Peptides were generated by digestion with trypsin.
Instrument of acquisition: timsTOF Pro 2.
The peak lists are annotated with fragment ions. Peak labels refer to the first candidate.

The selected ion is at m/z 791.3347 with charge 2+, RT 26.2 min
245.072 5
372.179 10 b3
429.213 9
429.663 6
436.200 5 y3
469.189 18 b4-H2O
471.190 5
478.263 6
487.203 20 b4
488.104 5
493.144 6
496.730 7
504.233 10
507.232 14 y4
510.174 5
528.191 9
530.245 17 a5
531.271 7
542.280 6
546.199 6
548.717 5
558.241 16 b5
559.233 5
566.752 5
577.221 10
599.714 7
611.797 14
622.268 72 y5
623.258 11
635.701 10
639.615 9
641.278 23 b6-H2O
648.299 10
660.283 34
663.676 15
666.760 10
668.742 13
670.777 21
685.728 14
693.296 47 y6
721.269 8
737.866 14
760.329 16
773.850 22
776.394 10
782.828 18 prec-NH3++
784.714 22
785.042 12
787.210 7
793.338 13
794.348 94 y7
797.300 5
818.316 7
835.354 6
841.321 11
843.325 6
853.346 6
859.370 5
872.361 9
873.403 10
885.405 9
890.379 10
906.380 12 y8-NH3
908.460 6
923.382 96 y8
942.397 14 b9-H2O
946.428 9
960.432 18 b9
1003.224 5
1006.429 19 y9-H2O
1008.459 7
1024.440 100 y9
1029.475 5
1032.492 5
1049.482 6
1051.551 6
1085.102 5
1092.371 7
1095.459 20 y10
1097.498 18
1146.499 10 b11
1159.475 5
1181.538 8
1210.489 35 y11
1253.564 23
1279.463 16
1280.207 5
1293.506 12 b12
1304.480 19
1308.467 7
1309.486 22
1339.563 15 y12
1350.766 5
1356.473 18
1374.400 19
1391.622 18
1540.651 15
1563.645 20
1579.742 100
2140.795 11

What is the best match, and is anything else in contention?
1. ELEDATETADAM(ox)NR	firm

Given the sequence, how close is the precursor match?
The m/z should be 791.3385 in theory, so the error is -4.8 ppm.

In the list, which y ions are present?
y3, y4, y5, y6, y7, y8, y9, y10, y11 and y12.

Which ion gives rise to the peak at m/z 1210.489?
It is y11 at m/z 1210.489: the last 11 residues (DATETADAMNR), charge 1+.